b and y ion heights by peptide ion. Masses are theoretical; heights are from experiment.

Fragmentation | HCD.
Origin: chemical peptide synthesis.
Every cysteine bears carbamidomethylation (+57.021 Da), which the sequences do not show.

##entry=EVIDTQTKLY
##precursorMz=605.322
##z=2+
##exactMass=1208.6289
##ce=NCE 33
|m/z|Height|label|
|---|---|---|
|182.0812|42|y1|
|229.1183|100|b2|
|295.1652|21|y2|
|342.2024|4|b3|
|377.2107|2|y6^2|
|423.2602|29|y3|
|457.2293|4|b4|
|524.3079|33|y4|
|558.2770|4|b5|
|652.3665|12|y5|
|753.4141|34|y6|
|787.3832|4|b7|
|868.4411|54|y7|
|981.5251|44|y8|
|1028.5623|7|b9|

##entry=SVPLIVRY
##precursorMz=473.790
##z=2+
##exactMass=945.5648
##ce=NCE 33
|m/z|Height|label|
|---|---|---|
|182.0812|3|y1|
|187.1077|15|b2|
|332.2130|1|y5^2|
|338.1823|5|y2|
|380.7394|80|y6^2|
|437.2507|28|y3|
|550.3348|100|y4|
|663.4188|65|y5|
|760.4716|66|y6|

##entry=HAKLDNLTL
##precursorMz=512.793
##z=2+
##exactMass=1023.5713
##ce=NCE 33
|m/z|Height|label|
|---|---|---|
|132.1019|100|y1|
|209.1033|43|b2|
|233.1496|76|y2|
|396.7218|31|b7^2|
|447.2456|33|b8^2|
|565.3093|24|b5|
|679.3522|33|b6|
|792.4363|43|b7|

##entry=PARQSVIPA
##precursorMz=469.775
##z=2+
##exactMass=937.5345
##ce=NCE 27
|m/z|Height|label|
|---|---|---|
|187.1077|100|y2|
|300.1918|3|y3|
|320.1823|9|b6^2|
|376.7243|5|b7^2|
|425.2507|3|b8^2|
|639.3573|23|b6|
|752.4413|95|b7|

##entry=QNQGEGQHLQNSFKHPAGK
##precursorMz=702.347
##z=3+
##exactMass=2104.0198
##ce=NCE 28
|m/z|Height|label|
|---|---|---|
|147.1128|4|y1|
|204.1343|15|y2|
|243.1088|35|b2|
|275.1714|4|y3|
|371.1674|4|b3|
|372.2242|50|y4|
|509.2831|19|y5|
|557.2936|4|y10^2|
|613.8356|8|y11^2|
|637.3780|4|y6|
|682.3651|27|y12^2|
|774.9052|77|y14^2|
|784.4464|4|y7|
|839.4265|27|y15^2|
|867.9371|100|y16^2|
|871.4785|4|y8|
|931.9664|35|y17^2|
|985.5214|15|y9|
|988.9879|15|y18^2|
|1113.5800|8|y10|

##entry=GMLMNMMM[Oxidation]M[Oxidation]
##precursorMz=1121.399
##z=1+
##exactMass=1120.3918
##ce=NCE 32
|m/z|Height|label|
|---|---|---|
|166.0532|16|y1|
|189.0692|12|b2|
|302.1533|28|b3|
|313.0887|100|y2|
|433.1938|7|b4|
|444.1291|49|y3|
|547.2367|7|b5|
|575.1696|18|y4|
|678.2772|19|b6|
|689.2125|7|y5|